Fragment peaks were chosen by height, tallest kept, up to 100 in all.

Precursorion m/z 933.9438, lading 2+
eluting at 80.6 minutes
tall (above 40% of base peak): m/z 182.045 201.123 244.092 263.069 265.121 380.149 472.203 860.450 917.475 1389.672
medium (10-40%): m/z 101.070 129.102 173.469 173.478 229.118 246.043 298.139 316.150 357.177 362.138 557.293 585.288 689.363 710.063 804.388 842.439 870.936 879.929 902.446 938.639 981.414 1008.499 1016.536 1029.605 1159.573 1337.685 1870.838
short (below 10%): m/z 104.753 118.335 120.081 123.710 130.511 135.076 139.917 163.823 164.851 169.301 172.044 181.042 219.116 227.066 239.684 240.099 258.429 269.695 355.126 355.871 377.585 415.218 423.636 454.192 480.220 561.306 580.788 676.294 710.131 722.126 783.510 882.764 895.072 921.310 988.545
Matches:
* DIQDLKFGVEQDVDM[Oxidation]V: confident
Mass error: +0.7 ppm | Matched intensity: 56% | Protein match: Pyruvate kinase PKM (PKM, P14618) | Neutral mass: 1865.873 Da | Order taken from the database: D1-I2, K6-F7, E10-V13, M15-V16
Fragment matches: {"immonium Q": 101.070, "immonium F": 120.081, "a2": 201.123, "b2": 229.118, "internal-QD": 244.092, "internal-DM[Oxidation]": 263.069, "y2": 265.121, "y3-CH4SO": 316.150, "b3": 357.177, "y3-H2O": 362.138, "y3": 380.149, "y4-CH4SO": 415.218, "b4-H2O": 454.192, "b4": 472.203, "a5": 557.293, "b5": 585.288, "b7-H2O": 842.439, "b7": 860.450, "b8": 917.475, "a9": 988.545, "b9": 1016.536}

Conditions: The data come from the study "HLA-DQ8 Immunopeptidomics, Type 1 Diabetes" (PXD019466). Organism: Homo sapiens. Conditions of this sample: material: B lymphoblastoid cells (EBV-transformed), HLA-DQ8 immunopurified peptides; extract: anti-HLA-DQ immunoaffinity, acid elution. Proteolytic digestion was not part of the sample preparation. For these measurements the instrument was Orbitrap Fusion.